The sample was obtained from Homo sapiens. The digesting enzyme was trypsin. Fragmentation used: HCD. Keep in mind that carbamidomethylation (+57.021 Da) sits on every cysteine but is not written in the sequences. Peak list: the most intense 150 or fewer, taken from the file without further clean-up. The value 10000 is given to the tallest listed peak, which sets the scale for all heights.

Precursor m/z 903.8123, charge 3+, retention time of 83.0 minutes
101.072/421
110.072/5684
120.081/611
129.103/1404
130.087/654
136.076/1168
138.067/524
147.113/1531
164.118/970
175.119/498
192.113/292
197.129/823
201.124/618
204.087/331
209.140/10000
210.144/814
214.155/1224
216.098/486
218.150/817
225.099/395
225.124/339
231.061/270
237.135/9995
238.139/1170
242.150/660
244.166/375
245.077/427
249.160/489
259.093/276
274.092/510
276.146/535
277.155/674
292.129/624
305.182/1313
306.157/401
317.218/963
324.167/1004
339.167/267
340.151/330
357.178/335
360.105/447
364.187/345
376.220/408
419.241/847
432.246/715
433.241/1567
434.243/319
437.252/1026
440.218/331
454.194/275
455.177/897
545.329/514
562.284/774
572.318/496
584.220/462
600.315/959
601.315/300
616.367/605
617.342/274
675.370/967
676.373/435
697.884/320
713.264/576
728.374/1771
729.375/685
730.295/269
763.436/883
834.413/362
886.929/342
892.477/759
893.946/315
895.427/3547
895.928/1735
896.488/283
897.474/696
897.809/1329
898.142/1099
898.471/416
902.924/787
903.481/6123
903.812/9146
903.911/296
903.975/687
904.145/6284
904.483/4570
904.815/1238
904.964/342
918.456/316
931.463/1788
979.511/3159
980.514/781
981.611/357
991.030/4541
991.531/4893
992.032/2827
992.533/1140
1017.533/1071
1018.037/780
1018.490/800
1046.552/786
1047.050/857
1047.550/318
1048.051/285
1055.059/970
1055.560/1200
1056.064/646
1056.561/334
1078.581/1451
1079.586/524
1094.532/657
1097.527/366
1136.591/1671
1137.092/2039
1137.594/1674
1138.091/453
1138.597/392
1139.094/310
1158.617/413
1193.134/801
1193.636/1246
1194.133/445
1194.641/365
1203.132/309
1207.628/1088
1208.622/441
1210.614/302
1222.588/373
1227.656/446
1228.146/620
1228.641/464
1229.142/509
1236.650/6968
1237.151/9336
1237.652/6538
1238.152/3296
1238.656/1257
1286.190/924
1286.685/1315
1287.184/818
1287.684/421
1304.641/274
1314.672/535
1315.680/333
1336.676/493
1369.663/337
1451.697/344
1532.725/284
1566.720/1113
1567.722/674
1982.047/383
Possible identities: {"HVSLYQPQLATRPWIQDIEGASAK with an M+1 precursor": "probable"}
Elemental formula: C122H190N34O36 | Bonds covered: 15 of 23 | Source protein: Semaphorin-4B (SEMA4B, Q9NPR2) | Protein positions: 552-575 | Neutral mass: 2708.415 Da (M+1 peak) | Order not shown by the fragments: P7-R12, P13-I15, Q16-D17
Fragment assignments: 101.072: imm(Q); 110.072: imm(H); 129.103: y1-H2O; 130.087: y1-NH3; 136.076: imm(Y); 147.113: y1; 201.124: y2-NH3; 209.140: a2; 210.144: a2 13C; 214.155: internal QL-CO; 216.098: internal GAS; 218.150: y2; 237.135: b2; 238.139: b2 13C; 242.150: internal QL; 249.160: internal LY-CO; 277.155: internal LY; 292.129: internal YQ; 305.182: y3; 306.157: b3-H2O; 324.167: b3; 357.178: internal IQD; 364.187: internal SLY; 376.220: y4; 419.241: b4-H2O; 433.241: y5; 434.243: y5 13C; 437.252: b4; 562.284: y6; 572.318: a5; 600.315: b5; 601.315: b5 13C; 675.370: y7; 676.373: y7 13C; 697.884: b12 2+; 728.374: b6; 729.375: b6 13C; 897.474: p-H2O 3+; 897.809: p-NH3 3+; 898.142: p-NH3 3+ 13C; 898.471: p-NH3 3+ 13C2; 903.481: p 3+; 903.812: p 3+ 13C; 904.145: p 3+ 13C2; 904.483: p 3+ 13C3; 918.456: y9; 991.030: y18 2+; 991.531: y18 2+ 13C; 992.032: y18 2+ 13C2; 992.533: y18 2+ 13C3; 1017.533: b17 2+; 1018.037: b17 2+ 13C; 1046.552: y19-NH3 2+; 1047.050: y19-NH3 2+ 13C; 1047.550: y19-NH3 2+ 13C2; 1048.051: y19-NH3 2+ 13C3; 1055.059: y19 2+; 1055.560: y19 2+ 13C; 1056.064: y19 2+ 13C2; 1056.561: y19 2+ 13C3; 1136.591: y20 2+; 1137.092: y20 2+ 13C; 1137.594: y20 2+ 13C2; 1138.091: y20 2+ 13C3; 1193.134: y21 2+; 1193.636: y21 2+ 13C; 1194.133: y21 2+ 13C2; 1194.641: y21 2+ 13C3; 1227.656: y22-H2O 2+; 1236.650: y22 2+; 1237.151: y22 2+ 13C; 1237.652: y22 2+ 13C2; 1238.152: y22 2+ 13C3; 1286.190: y23 2+; 1286.685: y23 2+ 13C; 1287.184: y23 2+ 13C2; 1287.684: y23 2+ 13C3; 1314.672: y12; 1315.680: y12 13C